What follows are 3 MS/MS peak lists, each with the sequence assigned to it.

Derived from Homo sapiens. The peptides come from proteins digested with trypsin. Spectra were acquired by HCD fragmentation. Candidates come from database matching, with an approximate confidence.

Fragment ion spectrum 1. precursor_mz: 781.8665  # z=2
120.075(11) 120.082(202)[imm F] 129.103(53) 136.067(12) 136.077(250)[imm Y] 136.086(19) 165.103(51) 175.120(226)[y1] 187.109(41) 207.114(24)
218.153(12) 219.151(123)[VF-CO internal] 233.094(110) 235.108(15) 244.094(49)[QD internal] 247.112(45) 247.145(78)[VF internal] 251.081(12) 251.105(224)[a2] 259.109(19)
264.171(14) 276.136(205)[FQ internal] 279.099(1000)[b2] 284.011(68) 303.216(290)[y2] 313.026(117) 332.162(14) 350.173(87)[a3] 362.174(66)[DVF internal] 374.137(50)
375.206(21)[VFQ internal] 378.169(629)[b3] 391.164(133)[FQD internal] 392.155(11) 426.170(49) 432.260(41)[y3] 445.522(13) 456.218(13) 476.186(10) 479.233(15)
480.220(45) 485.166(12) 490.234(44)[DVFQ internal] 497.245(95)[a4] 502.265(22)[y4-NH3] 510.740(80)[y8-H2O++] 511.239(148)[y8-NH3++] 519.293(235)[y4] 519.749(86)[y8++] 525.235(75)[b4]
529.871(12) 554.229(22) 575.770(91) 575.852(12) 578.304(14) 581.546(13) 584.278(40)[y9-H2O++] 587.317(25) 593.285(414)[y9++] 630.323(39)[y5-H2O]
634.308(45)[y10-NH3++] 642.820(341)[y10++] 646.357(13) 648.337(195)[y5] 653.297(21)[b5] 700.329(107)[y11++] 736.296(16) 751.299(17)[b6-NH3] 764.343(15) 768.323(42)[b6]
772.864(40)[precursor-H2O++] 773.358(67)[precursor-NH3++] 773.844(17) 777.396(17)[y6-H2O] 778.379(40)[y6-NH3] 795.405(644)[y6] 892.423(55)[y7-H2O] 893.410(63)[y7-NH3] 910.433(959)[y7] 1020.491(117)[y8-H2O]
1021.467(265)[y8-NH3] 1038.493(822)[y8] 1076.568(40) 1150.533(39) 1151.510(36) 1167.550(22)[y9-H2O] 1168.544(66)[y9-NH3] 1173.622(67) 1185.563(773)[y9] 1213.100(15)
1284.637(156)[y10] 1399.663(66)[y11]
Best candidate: YDVFQDFESEKR
Confidence: 0.99
Close rivals: none

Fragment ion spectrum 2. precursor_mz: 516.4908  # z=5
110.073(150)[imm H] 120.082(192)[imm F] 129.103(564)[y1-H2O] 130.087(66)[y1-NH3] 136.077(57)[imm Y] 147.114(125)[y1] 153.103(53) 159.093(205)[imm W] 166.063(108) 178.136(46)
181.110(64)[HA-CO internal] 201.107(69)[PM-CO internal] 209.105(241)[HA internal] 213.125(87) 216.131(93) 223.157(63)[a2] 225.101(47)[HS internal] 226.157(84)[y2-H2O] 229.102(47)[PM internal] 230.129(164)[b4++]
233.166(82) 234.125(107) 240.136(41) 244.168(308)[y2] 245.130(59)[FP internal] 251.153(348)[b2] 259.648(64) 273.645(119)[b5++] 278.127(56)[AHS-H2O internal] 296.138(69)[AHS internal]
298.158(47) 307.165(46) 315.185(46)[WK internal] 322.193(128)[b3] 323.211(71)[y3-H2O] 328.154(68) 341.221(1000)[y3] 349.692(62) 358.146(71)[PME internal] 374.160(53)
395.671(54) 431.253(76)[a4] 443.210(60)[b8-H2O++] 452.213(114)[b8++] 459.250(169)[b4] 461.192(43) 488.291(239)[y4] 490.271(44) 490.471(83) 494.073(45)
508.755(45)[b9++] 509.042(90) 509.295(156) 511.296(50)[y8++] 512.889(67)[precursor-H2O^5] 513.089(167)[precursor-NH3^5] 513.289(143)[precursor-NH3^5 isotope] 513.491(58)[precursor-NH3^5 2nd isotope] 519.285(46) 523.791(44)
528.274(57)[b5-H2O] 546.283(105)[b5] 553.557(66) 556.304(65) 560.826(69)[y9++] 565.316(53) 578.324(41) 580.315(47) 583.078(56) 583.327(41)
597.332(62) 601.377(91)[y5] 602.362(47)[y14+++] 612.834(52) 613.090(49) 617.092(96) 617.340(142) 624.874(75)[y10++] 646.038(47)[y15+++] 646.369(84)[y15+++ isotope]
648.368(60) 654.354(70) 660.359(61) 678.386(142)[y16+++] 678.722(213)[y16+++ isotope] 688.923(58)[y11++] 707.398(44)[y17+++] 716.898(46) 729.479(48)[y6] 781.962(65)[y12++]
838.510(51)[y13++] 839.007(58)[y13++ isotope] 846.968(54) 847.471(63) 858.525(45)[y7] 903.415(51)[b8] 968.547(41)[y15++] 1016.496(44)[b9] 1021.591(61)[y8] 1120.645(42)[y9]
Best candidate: LHAHSPMELWKKVYEKLFPPK
Confidence: 0.99
Close rivals: none

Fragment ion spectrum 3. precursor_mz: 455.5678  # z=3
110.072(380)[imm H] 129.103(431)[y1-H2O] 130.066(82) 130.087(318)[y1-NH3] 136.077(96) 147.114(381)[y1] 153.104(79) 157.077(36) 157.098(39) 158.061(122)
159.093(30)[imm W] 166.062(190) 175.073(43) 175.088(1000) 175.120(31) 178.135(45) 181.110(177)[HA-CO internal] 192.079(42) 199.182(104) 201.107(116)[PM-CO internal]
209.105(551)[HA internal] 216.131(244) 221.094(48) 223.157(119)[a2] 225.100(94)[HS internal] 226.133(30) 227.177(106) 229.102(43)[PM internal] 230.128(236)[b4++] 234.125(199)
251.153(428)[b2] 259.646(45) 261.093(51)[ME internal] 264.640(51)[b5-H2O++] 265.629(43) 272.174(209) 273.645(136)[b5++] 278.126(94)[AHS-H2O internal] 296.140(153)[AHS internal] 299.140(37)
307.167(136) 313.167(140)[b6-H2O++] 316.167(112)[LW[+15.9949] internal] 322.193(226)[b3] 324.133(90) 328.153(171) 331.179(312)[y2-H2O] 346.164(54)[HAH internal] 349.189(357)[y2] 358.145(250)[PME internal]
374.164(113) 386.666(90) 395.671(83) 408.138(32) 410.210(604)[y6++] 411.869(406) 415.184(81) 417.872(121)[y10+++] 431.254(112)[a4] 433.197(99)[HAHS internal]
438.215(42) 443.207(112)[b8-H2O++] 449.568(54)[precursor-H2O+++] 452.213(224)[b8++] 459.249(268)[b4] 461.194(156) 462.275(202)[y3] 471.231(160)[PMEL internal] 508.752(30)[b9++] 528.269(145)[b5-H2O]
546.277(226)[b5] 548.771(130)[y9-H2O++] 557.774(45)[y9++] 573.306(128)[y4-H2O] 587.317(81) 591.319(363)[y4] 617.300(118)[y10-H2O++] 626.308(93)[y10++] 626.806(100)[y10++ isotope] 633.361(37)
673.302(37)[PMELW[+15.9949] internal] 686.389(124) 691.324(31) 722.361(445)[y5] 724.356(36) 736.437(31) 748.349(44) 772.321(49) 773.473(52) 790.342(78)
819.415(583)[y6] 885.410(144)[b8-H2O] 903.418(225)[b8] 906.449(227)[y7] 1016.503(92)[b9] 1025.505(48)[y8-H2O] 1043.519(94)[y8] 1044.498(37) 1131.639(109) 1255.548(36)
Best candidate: LHAHSPMELW[+15.9949]K
Confidence: 0.99
Close rivals: none